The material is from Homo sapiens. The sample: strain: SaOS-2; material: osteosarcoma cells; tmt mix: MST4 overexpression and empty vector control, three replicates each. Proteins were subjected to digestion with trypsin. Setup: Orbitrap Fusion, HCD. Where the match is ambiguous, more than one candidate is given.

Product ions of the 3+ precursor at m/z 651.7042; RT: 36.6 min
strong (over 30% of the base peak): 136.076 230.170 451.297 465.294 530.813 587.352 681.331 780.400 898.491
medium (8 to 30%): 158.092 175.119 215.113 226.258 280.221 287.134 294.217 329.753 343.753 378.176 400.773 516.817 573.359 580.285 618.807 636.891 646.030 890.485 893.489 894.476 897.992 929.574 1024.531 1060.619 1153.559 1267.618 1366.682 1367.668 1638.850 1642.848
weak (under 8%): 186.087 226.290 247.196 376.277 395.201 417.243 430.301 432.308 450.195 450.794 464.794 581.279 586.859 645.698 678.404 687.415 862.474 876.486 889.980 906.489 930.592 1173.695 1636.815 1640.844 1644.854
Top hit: [TMT6plex]-K[TMT6plex]VNEMIVTGQYGR, very high, 99%
Modified residues: a TMT 6/10/11-plex tag on the N-terminus and a TMT 6/10/11-plex tag on K1
Chemical formula: C80[13C]8H147N21[15N]2O24S
Calculated monoisotopic mass: 1952.0919 Da
Mass error: -0.6 ppm
Matched intensity: 65%
Cleavages seen: 10 of 12
Taxon: Homo sapiens
Observed mass: 1952.091 Da
Order taken from the database: G9-Q10, Y11-G12
Marked peaks: {"b4++": 465.294, "b5++": 530.813, "b6++": 587.352, "y7+": 780.400, "y6+": 681.331, "tag ion": 230.170, "immonium Y": 136.076, "y8+": 893.489, "b7++": 636.891, "b3++": 400.773, "y1+": 175.119, "y5+": 580.285, "b1++": 294.217, "y9+": 1024.531, "y12+": 1366.682, "y11+": 1267.618, "y1-NH3+": 158.092, "b5+": 1060.619, "p-NH3+++": 646.030, "y3-NH3+": 378.176, "y10+": 1153.559, "b2++": 343.753, "y2-NH3+": 215.113, "TGQ internal": 287.134, "b4+": 929.574, "b8++": 687.415, "GQ internal": 186.087, "b8-H2O++": 678.404, "p-H2O+++": 645.698, "y3+": 395.201, "b6+": 1173.695, "TGQY internal": 450.195}